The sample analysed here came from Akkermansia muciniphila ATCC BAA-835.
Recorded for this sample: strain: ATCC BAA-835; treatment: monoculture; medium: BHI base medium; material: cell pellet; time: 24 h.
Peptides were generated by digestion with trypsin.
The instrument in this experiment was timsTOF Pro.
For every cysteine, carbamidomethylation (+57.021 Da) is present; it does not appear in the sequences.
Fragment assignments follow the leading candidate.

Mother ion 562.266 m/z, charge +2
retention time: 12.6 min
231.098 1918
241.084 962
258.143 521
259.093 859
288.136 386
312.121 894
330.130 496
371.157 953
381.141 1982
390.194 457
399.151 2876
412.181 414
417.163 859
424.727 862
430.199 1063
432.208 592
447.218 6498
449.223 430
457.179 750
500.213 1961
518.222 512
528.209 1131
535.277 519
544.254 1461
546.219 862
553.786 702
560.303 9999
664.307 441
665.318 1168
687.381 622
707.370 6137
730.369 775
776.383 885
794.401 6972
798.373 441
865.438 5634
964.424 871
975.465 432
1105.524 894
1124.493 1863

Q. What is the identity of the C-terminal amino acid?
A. K = lysine.

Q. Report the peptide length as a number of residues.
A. Residues: 10.

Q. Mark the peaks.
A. 390.194 is y3, 447.218 is y4, 560.303 is y5, 707.370 is y6, 794.401 is y7, 865.438 is y8, 259.093 is b2, 330.130 is b3, 417.163 is b4, 258.143 is y2-18, 776.383 is y7-18, 241.084 is b2-18, 312.121 is b3-18, 399.151 is b4-18, 546.219 is b5-18, 231.098 is a2

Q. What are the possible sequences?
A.
1. EEASFLGNEK | confident

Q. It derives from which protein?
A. UDP-3-O-acylglucosamine N-acyltransferase (lpxD, B2UND2), residues 37 to 46.